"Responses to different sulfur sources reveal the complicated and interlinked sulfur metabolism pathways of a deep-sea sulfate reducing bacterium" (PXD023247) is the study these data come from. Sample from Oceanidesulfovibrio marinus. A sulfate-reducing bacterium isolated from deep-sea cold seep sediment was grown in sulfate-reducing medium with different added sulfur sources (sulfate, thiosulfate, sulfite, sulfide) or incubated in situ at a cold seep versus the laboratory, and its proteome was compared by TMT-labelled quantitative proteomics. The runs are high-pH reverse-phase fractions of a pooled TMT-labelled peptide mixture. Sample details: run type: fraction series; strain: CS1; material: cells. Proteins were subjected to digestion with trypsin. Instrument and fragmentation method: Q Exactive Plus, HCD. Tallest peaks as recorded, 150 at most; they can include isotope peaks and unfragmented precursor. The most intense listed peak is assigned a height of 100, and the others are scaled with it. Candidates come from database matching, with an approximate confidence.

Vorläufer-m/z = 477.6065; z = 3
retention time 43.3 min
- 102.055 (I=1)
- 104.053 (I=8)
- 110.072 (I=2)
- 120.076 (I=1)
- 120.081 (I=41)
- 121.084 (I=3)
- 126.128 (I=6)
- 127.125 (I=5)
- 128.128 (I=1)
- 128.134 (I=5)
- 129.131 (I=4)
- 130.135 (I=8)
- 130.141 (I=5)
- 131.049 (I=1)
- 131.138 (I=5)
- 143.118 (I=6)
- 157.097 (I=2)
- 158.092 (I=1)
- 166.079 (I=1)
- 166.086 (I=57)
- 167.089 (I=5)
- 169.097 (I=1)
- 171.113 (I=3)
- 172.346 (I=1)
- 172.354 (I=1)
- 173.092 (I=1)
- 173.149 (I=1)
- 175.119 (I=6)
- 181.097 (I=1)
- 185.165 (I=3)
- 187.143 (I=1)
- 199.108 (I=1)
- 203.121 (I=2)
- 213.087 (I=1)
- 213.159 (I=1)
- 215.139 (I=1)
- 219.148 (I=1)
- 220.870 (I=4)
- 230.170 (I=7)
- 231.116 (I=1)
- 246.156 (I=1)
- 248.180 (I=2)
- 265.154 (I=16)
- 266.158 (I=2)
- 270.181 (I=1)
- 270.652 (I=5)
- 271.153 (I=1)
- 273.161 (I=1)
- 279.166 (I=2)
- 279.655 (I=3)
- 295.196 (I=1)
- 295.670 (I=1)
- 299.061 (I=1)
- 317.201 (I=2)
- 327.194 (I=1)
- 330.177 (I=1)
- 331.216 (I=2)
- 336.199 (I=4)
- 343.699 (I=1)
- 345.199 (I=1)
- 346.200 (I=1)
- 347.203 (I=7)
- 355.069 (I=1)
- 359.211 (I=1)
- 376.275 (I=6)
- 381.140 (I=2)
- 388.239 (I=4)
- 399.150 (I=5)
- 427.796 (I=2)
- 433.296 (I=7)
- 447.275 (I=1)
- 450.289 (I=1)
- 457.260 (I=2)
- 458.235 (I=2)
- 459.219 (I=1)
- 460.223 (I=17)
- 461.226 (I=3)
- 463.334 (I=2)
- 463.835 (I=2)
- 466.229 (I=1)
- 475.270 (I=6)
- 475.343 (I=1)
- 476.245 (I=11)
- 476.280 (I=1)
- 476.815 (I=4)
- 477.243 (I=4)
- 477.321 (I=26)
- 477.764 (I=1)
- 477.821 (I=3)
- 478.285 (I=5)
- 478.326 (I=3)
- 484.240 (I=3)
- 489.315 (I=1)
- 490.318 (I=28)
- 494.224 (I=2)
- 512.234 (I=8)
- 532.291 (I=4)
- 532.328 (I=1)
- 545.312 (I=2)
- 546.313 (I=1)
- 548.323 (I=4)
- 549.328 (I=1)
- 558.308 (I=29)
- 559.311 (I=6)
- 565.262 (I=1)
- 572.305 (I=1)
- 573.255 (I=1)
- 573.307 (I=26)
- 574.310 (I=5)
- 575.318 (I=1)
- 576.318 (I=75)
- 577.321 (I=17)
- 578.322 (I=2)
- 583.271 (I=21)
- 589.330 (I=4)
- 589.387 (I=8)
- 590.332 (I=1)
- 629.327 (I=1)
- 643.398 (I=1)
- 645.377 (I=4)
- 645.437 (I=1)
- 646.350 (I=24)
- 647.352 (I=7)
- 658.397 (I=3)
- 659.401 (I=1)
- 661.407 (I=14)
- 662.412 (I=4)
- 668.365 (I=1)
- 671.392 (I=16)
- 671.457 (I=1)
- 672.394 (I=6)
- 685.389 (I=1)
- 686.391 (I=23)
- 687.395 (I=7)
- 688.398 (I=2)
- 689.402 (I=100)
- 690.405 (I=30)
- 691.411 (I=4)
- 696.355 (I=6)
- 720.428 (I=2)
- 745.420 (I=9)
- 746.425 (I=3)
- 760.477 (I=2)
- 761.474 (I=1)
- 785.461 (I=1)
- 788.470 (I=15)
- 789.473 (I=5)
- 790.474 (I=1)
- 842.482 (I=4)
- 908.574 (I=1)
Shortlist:
#1 (tmt)-DDILVGLETAR [confident]
Modified residues: a TMT 6/10/11-plex tag on the N-terminus; Monoisotopic mass: 1429.7979 Da; Mass error: -0.2 ppm; Matched intensity: 23%; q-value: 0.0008; Species: Oceanidesulfovibrio marinus; Residues the ladder does not order: L7-E8
Peak assignments: y1 175.119; y2 246.156; y3 347.203; y5 589.330; y6 646.350; y7 745.420; b1 345.199; b2 460.223; b3 573.307; b4 686.391; b5 785.461; b6 842.482; y1-NH3 158.092; y3-NH3 330.177; y4-H2O 458.235; y4-NH3 459.219; y5-NH3 572.305; y6-NH3 629.327; a1 317.201; a3 545.312; a4 658.397; imm(E) 102.055; intact tag 230.170; reporter 126.128; reporter 127.125; reporter 128.128; reporter 128.134; reporter 129.131; reporter 130.135; reporter 130.141; reporter 131.138; b2 isotope 461.226; a3 isotope 546.313; b3 isotope 574.310; b3 2nd isotope 575.318; y5 isotope 590.332; y6 isotope 647.352; a4 isotope 659.401; b4 isotope 687.395; b4 2nd isotope 688.398; y7 isotope 746.425